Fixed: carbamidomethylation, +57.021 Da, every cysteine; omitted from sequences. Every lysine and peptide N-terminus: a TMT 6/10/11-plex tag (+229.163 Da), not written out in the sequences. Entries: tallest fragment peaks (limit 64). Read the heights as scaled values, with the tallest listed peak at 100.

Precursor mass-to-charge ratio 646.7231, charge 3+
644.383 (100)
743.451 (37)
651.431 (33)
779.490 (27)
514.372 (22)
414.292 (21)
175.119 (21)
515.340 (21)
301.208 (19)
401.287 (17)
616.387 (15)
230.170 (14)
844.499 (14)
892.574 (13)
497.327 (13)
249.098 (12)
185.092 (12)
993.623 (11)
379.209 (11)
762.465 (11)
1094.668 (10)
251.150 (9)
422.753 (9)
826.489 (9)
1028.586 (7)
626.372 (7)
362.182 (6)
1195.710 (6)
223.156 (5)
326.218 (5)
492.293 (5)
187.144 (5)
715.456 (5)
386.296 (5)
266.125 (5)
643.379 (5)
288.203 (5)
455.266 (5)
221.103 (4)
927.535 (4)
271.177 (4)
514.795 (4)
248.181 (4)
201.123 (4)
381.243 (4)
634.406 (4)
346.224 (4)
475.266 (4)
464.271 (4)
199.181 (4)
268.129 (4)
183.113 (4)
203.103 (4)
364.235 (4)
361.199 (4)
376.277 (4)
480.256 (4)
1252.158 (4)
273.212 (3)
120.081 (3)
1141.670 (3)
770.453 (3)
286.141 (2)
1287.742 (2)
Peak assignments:
* 175.119 = y1 +R
* 288.203 = y2 +I
* 401.287 = y3 +L
* 514.372 = y4 +I
* 651.431 = y5 +H
* 326.218 = y5++
* 779.490 = y6 +Q
* 892.574 = y7 +L
* 993.623 = y8 +T
* 1094.668 = y9 +T
* 1195.710 = y10 +T
* 301.208 = b1 +A
* 414.292 = b2 +I
* 515.340 = b3 +T
* 644.383 = b4 +E
* 743.451 = b5 +V
* 844.499 = b6 +T
* 1287.742 = b10
* 271.177 = y2-NH3
* 634.406 = y5-NH3
* 762.465 = y6-NH3
* 497.327 = b3-H2O
* 626.372 = b4-H2O
* 826.489 = b6-H2O
* 927.535 = b7-H2O
* 1028.586 = b8-H2O
* 1141.670 = b9-H2O
* 273.212 = a1
* 386.296 = a2
* 616.387 = a4
* 715.456 = a5
* 183.113 = internal-VT-H2O
* 185.092 = internal-TT-H2O
* 201.123 = internal-VT
* 203.103 = internal-TT
* 223.156 = internal-HI-CO
* 251.150 = internal-HI
* 266.125 = internal-QH
* 364.235 = internal-HIL
* 379.209 = internal-LQH
* 480.256 = internal-TLQH
* 492.293 = internal-LQHI
* 230.170 = cleaved tag
Sequences that fit:
- AITEVTTTLQHILIR: 0.99
Modified residues: only the fixed ones
Formula: C84[13C]4H153N22[15N]O25
Matched intensity: 85%
Bond coverage: 14 of 14
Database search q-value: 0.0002
Source protein: FERM, ARHGEF and pleckstrin domain-containing protein 2 (FARP2, O94887)
Protein positions: 715-729
Neutral mass: 1937.147 Da

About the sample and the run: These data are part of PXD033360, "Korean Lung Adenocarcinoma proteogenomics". Species sampled: Homo sapiens. Conditions of this sample: material: lung tissue; clinical group: never-smoker lung adenocarcinoma without EGFR or ALK alteration; extract: tryptic peptides, high-pH reversed-phase fraction, global proteome; fraction: 1. Proteins were cut into peptides with trypsin. MS instrument: Q Exactive | fragmentation: HCD.